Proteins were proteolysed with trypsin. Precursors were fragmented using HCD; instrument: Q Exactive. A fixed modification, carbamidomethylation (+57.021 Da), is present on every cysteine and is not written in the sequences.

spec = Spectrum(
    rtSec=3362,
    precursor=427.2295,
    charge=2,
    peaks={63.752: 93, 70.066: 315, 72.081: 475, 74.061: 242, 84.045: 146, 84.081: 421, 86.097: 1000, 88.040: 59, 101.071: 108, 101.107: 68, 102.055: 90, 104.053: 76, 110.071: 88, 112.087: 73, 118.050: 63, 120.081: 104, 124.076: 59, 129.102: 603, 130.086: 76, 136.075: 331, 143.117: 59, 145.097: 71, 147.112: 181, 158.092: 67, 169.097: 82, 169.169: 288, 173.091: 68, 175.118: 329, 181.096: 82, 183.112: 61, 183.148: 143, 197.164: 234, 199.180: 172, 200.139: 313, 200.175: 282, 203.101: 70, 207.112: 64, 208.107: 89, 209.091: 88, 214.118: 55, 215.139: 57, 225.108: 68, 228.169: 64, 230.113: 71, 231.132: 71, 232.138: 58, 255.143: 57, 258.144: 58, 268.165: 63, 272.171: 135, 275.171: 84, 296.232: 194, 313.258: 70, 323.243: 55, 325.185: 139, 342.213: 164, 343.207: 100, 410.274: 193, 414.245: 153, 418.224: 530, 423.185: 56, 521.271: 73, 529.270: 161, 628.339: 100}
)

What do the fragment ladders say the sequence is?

The precursor at m/z 427.2295, charge 2+, has a neutral mass of 852.444 Da.

y series (read from the C-terminus; start 19.018, water plus a proton):
y1 175.118: +156.100 = R
y2 272.171: +97.053 = P
y3 343.207: +71.036 = A
y4 414.245: +71.038 = A
y5 529.270: +115.025 = D
y6 628.339: +99.069 = V
What remains between the final y ion and the whole peptide (MH+)? 225.11 = tentatively P + Q, order unknown

These singly charged ions give only part of the sequence: {225.11}VDAAPR.

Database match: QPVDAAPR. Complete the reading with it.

225.11 = QP (calculated 225.111)
The peptide's calculated mass is 852.445 Da.

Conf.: 99%
Peak labels:
| m/z | ion |
|---|---|
| 418.224 | p-H2O++ |
| 72.081 | V immonium |
| 175.118 | y1+ |
| 70.066 | P immonium |
| 529.270 | y5+ |
| 414.245 | y4+ |
| 84.045 | Q-NH3 immonium |
| 325.185 | b3+ |
| 272.171 | y2+ |
| 101.071 | a1+ |
| 343.207 | y3+ |
| 628.339 | y6+ |
| 208.107 | b2-H2O+ |
| 209.091 | b2-NH3+ |
| 112.087 | R-NH3 immonium |
| 158.092 | y1-NH3+ |
| 88.040 | D immonium |
| 255.143 | y2-NH3+ |
| 423.185 | b4-NH3+ |